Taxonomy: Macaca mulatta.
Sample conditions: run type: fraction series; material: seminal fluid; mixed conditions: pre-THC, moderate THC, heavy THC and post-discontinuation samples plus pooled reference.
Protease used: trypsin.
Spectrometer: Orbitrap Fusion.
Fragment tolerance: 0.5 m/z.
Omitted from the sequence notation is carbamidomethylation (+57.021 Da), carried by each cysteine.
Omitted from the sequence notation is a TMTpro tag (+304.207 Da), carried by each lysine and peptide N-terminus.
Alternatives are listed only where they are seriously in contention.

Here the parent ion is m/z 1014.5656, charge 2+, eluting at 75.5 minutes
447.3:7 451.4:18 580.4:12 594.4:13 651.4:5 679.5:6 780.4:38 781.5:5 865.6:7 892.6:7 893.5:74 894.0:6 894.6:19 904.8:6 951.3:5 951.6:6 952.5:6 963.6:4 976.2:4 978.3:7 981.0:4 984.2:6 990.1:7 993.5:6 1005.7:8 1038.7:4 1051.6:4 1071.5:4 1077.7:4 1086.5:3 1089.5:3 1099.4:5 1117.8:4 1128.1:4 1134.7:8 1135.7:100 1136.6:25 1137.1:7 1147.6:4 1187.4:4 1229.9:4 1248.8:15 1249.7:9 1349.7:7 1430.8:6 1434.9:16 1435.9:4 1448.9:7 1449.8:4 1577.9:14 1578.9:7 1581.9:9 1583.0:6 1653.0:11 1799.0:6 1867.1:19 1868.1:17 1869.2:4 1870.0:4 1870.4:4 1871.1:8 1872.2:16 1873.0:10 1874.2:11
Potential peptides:
  AAFGELPSGGGTVEK | 99%
Modified residues: only the fixed ones; Theoretical neutral mass: 2027.1185 Da; Precursor error: -0.9 ppm; Bond coverage: 11 of 14; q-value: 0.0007; Protein: Aldose 1-epimerase (GALM, F7GQT3); Location: 7-21; Species: Macaca mulatta
Fragment matches:
447.3,b2+
451.4,y1+
580.4,y2+
594.4,b3+
651.4,b4+
679.5,y3+
780.4,b5+ or y4+
865.6,a6+
893.5,b6+
951.6,y7+
1005.7,prec-H2O++
1038.7,y8+
1077.7,b8+
1117.8,y9-H2O+
1134.7,b9+
1135.7,y9+
1136.6,y9+ isotope
1248.8,y10+ or b11+
1349.7,b12+
1430.8,b13-H2O+
1434.9,y12+
1435.9,y12+ isotope
1448.9,b13+
1449.8,b13+ isotope
1577.9,b14+
1578.9,b14+ isotope
1581.9,y13+
1583.0,y13+ isotope
1653.0,y14+